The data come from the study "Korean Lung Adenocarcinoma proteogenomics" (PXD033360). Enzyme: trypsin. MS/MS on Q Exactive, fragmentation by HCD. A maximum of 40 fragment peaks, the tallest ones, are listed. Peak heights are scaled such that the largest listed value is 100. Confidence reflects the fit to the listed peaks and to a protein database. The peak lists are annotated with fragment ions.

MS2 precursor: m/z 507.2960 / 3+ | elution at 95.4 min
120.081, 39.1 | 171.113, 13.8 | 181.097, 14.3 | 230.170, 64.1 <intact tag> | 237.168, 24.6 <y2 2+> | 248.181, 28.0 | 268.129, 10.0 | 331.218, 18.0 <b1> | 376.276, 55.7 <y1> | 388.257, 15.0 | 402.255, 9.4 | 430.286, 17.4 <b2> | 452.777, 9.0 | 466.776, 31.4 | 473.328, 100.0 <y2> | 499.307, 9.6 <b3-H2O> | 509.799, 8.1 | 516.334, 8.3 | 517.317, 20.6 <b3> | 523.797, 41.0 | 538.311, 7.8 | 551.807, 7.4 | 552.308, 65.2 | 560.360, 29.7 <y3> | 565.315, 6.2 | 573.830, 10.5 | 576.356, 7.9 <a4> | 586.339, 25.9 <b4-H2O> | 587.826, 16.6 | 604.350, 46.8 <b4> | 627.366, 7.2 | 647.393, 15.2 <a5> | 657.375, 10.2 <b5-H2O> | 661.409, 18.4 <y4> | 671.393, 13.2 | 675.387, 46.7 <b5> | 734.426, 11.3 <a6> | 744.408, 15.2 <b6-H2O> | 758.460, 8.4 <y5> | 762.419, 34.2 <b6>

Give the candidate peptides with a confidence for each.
{"[TMT6plex]-TVSSASPTSPK[TMT6plex]": "99%"}

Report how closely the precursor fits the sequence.
Calculation gives m/z 507.2959, hence an error of +0.2 ppm.

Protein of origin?
Immunoglobulin alpha-2 heavy chain (P0DOX2), residues 112 to 122.